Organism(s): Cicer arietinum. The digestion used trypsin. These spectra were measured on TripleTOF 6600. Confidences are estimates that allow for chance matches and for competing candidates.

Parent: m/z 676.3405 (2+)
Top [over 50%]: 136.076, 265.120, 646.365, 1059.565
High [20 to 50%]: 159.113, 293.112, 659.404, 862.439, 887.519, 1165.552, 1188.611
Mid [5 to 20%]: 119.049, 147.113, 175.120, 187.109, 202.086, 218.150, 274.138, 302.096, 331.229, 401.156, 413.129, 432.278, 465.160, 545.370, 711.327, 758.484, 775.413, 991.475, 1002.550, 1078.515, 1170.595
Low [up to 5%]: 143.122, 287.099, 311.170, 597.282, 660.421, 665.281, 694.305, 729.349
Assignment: YEGDEVNLTLAK (99%)
Theoretical neutral mass: 1350.6667 Da
Bonds covered: 11 of 11
Protein match: Annexin (LOC101505987, A0A1S2Z701)
Residues: 158-169
Fragment annotation:
* 1059.565 = y10
* 136.076 = immonium Y
* 265.120 = a2
* 293.112 = b2
* 659.404 = y6
* 887.519 = y8
* 1188.611 = y11
* 758.484 = y7
* 432.278 = y4
* 545.370 = y5
* 331.229 = y3
* 1002.550 = y9
* 218.150 = y2
* 465.160 = b4
* 302.096 = EGD internal
* 147.113 = y1
* 1170.595 = y11-H2O